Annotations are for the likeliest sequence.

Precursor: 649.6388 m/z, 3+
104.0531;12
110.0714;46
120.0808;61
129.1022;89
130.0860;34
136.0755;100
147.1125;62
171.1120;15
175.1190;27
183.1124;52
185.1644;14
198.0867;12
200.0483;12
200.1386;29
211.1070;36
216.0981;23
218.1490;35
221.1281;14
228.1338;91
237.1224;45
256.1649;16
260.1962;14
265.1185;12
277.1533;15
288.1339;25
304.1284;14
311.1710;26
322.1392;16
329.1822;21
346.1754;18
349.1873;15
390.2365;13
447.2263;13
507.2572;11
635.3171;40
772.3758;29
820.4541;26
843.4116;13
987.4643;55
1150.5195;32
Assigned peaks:
m/z 104.0531: M immonium
m/z 110.0714: H immonium
m/z 120.0808: F immonium
m/z 129.1022: y1-H2O
m/z 130.0860: y1-NH3
m/z 136.0755: Y immonium
m/z 147.1125: y1
m/z 198.0867: internal NT-H2O
m/z 200.1386: a2
m/z 211.1070: b2-NH3
m/z 216.0981: internal NT
m/z 218.1490: y2
m/z 228.1338: b2
m/z 237.1224: internal TY-CO
m/z 265.1185: internal TY
m/z 304.1284: internal TYG-H2O
m/z 311.1710: b3-H2O
m/z 322.1392: internal TYG
m/z 329.1822: b3
m/z 349.1873: y3
m/z 507.2572: y5
m/z 635.3171: y7
m/z 772.3758: y8
m/z 843.4116: y9
m/z 987.4643: y11
m/z 1150.5195: y12
Peptide matches:
- LNTYGTFYGSAHGASAMAK (99%)
Elemental formula: C86H127N23O27S | Calculated mass: 1945.8992 Da | Error: -2.4 ppm | Bonds covered: 11 of 18 | Observed mass: 1945.895 Da

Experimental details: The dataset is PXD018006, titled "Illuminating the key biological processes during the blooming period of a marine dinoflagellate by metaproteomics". The sample comes from Prorocentrum donghaiense. Recorded for this sample: material: cells (field phytoplankton); setting: coastal sea, dinoflagellate bloom area; extract: tryptic peptides, high-pH reversed-phase fraction. The peptides come from proteins digested with trypsin. MS2 spectra: HCD, acquired on Q Exactive HF.